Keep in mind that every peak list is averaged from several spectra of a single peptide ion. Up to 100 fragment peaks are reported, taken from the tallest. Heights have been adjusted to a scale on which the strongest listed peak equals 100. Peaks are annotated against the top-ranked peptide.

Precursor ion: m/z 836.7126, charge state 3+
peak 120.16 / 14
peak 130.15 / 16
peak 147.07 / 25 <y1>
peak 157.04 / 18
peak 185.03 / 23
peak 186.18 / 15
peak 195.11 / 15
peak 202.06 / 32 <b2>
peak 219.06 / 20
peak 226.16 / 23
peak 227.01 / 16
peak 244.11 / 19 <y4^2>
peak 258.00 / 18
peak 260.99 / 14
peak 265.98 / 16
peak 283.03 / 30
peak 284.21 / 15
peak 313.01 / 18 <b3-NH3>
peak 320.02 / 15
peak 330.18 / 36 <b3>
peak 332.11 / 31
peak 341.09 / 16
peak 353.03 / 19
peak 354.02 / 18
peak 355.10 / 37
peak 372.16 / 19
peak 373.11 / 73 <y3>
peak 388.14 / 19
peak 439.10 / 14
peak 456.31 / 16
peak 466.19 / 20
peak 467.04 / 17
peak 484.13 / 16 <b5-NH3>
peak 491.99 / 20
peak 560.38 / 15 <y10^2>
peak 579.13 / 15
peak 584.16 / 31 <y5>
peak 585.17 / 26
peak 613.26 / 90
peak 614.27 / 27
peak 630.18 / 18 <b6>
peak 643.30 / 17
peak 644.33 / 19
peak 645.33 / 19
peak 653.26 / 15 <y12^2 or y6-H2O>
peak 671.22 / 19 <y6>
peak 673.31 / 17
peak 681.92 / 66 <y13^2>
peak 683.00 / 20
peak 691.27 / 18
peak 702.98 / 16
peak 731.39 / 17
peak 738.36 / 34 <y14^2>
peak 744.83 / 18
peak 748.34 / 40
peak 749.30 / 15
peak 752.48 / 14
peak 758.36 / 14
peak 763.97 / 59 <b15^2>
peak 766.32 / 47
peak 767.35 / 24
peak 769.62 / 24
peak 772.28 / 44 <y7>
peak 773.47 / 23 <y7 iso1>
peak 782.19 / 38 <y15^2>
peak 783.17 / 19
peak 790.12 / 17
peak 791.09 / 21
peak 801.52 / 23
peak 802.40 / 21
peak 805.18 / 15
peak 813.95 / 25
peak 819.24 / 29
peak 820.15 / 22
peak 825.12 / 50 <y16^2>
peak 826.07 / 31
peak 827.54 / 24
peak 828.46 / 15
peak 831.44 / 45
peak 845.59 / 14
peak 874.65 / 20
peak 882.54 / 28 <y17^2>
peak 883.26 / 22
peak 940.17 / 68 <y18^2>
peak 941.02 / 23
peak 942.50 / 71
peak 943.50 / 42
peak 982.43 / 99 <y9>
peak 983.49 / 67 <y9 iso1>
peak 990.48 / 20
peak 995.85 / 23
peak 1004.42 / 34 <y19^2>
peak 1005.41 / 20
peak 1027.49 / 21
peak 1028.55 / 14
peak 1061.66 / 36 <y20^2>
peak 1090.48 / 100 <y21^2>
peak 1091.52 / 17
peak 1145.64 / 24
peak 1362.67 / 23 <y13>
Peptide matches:
#1 SNQGNEDNSSIGEGHPITSPNPEK [confident]
Formula: C101H158N32O43
Calculated monoisotopic mass: 2507.1161 Da
Matched intensity: 40%
Backbone bonds with an ion: 18 of 23
Stretches of unproven order: S1-N2, G12-G14, P16-I17, P22-E23

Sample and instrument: The sample originates from Zea mays. Note that fragmentation was by HCD. Fragment tolerance: 0.5 m/z.